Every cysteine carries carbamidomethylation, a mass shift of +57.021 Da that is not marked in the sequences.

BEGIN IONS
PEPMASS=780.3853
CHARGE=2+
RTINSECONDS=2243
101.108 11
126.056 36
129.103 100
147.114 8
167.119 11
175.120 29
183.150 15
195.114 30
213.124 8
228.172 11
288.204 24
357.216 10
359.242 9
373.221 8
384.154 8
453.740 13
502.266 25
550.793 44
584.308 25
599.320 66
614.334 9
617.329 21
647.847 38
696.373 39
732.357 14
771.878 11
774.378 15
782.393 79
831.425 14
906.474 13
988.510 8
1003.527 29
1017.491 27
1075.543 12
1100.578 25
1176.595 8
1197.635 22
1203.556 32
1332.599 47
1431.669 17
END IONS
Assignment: KVEGEGEVDEEAIR (prob. 0.99)
PTMs: none; Chemical formula: C64H106N18O27; Calculated monoisotopic mass: 1558.7475 Da; Explained intensity: 35%; Bond coverage: 10 of 13; From protein: Mitochondrial 54S ribosomal protein YmL36 (MRPL36, Q59YH5); Protein's organism: Candida albicans
Peak identities:
  101.108 a1
  175.120 y1
  228.172 b2
  288.204 y2
  357.216 b3
  359.242 y3
  599.320 y5-H2O
  617.329 y5
  732.357 y6
  771.878 precursor-NH3++
  831.425 y7
  1017.491 y9
  1203.556 y11
  1332.599 y12
  1431.669 y13

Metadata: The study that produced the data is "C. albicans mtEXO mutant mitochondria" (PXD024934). Taxonomy: Candida albicans. Sample details: material: isolated mitochondria; extract: FASP trypsin digest. The digesting enzyme was trypsin. Tandem mass spectra were obtained on LTQ Orbitrap Elite by means of HCD fragmentation.